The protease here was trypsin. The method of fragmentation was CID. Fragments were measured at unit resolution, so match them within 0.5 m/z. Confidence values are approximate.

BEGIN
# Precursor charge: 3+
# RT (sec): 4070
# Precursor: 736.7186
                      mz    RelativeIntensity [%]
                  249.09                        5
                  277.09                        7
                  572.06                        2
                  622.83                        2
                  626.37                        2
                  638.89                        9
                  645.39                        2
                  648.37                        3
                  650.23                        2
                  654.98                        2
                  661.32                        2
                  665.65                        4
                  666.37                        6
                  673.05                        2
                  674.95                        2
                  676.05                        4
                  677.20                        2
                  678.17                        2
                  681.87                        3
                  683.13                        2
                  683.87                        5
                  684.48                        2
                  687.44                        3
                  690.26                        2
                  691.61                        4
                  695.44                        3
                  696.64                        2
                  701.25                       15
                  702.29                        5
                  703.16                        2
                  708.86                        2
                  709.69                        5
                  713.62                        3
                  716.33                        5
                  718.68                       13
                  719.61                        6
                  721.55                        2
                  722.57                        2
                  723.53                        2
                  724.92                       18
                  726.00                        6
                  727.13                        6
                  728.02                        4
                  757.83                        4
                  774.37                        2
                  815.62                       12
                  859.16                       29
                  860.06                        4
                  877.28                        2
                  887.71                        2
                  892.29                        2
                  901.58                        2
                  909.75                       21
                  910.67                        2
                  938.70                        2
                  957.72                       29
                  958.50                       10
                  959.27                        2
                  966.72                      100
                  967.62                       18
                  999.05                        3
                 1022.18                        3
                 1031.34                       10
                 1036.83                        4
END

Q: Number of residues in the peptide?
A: Length: 21 residues.

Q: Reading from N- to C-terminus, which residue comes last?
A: That is lysine (K).

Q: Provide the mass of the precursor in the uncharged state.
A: First m/z − 1.00728, then × 3: 2207.134 Da.

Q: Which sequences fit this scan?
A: FENTSDALSAATLLIDSKPSK [very high, 99%]

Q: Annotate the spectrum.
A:
* 815.62 = y16++
* 859.16 = y17++
* 909.75 = y18++
* 966.72 = y19++
* 277.09 = b2
* 957.72 = y19-H2O++
* 638.89 = y19-H2O+++
* 249.09 = a2
* 1031.34 = y20++ or b20++

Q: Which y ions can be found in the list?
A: y16, y17, y18 and y19.